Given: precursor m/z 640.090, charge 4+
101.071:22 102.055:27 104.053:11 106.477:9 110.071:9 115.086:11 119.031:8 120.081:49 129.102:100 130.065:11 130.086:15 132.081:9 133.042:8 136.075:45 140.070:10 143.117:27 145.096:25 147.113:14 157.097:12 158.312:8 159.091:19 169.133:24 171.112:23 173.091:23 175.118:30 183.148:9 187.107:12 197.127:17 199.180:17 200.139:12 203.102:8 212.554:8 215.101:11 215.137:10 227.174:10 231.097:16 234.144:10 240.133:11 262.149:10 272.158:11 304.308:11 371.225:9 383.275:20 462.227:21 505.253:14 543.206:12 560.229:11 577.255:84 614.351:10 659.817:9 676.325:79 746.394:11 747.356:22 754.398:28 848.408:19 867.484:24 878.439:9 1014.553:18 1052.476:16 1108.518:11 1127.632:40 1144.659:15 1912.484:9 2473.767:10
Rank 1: ILRPGGC[Carbamidomethyl]LFLKEPVETAVDNNSK
Probability correct: 0.99
Not ruled out: n/a
Modifications: carbamidomethylation on C7
Formula: C112H185N31O35S
Backbone bonds with an ion: 13 of 22
Protein: Anamorsin (CIAPIN1, Q6FI81)
Neutral mass: 2556.331 Da
Annotation: E immonium at 102.055; F immonium at 120.081; y1-H2O at 129.102; y1-NH3 at 130.086; C(cam) immonium at 133.042; y1 at 147.113; a2 at 199.180; b2 at 227.174; y2 at 234.144; int. TAV at 272.158; int. LKE at 371.225; b3 at 383.275; y4 at 462.227; y5-NH3 at 560.229; y5 at 577.255; y6 at 676.325; y7 at 747.356; b7 at 754.398; y8 at 848.408; b8 at 867.484; b9 at 1014.553; b10 at 1127.632

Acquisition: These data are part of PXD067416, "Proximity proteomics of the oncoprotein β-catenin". Sample: Homo sapiens. Sample conditions: strain: HEK293T; material: cells, streptavidin pull-down of biotinylated proteins; treatment: biotin; dose: 500 µM biotin; time: 3 h biotin labelling; medium: DMEM with 10% fetal bovine serum. Proteins were proteolysed with trypsin. Instrument: LTQ Orbitrap Velos, HCD.